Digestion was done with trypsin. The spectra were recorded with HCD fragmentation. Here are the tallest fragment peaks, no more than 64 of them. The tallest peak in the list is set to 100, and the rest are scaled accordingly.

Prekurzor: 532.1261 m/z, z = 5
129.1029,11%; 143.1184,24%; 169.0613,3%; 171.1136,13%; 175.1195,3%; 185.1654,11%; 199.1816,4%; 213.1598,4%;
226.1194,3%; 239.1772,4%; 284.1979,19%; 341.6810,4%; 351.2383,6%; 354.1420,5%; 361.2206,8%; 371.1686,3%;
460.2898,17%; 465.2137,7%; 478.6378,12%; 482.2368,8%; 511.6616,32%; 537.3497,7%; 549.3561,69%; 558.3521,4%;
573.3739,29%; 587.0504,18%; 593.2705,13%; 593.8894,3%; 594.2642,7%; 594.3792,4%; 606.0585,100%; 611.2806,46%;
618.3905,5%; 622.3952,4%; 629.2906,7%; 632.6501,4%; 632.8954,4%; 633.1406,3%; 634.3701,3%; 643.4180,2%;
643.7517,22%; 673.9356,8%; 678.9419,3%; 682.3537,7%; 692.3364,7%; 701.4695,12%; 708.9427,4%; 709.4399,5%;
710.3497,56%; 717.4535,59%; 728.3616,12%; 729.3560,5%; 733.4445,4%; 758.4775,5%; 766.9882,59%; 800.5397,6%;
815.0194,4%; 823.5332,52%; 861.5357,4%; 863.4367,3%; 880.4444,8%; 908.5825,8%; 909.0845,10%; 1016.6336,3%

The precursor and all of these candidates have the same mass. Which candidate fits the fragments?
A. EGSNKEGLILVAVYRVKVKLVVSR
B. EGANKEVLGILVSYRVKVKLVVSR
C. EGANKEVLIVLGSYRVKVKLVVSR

B, which is EGANKEVLGILVSYRVKVKLVVSR.

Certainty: almost certain
Fragment assignments:
mz,ion
175.1195,y1
361.2206,y3
460.2898,y4
573.3739,y5
701.4695,y6
351.2383,y6^2
800.5397,y7
673.9356,y11^2
717.4535,y12^2
478.6378,y12^3
766.9882,y13^2
511.6616,y13^3
823.5332,y14^2
549.3561,y14^3
587.0504,y15^3
908.5825,y16^2
606.0585,y16^3
643.7517,y17^3
629.2906,b6
728.3616,b7
708.9427,y12-17^2
758.4775,y13-17^2
815.0194,y14-17^2
169.0613,b2-18
354.1420,b4-18
482.2368,b5-18
611.2806,b6-18
710.3497,b7-18
143.1184,internal-LG-28
171.1136,internal-LG
185.1654,internal-VL-28
213.1598,internal-VL
284.1979,internal-LGI
709.4399,y12-17^2 M+1
909.0845,y16^2 M+1